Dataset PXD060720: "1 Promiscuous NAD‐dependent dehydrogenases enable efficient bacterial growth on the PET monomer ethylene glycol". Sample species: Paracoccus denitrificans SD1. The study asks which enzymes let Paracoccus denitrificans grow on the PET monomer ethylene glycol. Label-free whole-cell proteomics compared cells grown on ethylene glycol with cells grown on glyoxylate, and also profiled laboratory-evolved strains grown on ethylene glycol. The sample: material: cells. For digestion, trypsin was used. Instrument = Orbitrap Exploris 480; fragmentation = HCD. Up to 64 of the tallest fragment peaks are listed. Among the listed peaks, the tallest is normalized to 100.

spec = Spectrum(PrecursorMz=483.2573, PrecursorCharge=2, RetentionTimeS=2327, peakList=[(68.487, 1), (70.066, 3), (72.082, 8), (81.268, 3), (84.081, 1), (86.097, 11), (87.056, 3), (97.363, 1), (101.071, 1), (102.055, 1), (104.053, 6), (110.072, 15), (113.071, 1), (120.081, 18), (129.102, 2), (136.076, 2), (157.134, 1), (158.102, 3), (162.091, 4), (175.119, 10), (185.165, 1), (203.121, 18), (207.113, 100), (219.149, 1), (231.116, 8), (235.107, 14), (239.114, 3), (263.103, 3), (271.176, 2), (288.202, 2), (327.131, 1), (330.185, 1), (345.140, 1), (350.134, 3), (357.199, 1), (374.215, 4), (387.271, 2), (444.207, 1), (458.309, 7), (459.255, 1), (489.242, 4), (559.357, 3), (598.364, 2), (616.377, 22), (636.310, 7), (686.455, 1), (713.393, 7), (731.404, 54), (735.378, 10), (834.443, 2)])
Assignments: 72.082 [imm. V], 86.097 [imm. L/I], 120.081 [imm. F], 175.119 [y1], 207.113 [a2], 235.107 [b2], 263.103 [int. FD], 271.176 [y2-NH3], 288.202 [y2], 345.140 [int. DGTA], 350.134 [b3], 357.199 [y7-H2O++], 387.271 [y3], 458.309 [y4], 559.357 [y5], 598.364 [y6-H2O], 616.377 [y6], 713.393 [y7-H2O], 731.404 [y7]
Candidate: SFDGTAVLR - firm
Elemental formula: C42H68N12O14; Theoretical neutral mass: 964.4978 Da; Precursor error: +2.3 ppm; Share of listed intensity explained: 71%; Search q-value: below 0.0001; Measured neutral mass: 964.500 Da; Order taken from the database: S1-F2
Apparently also in the isolation window: MVVFDGAAR (2+), giving 231.116 [b2], 330.185 [b3], 374.215 [y4], 489.242 [y5], 636.310 [y6], 735.378 [y7], 834.443 [y8]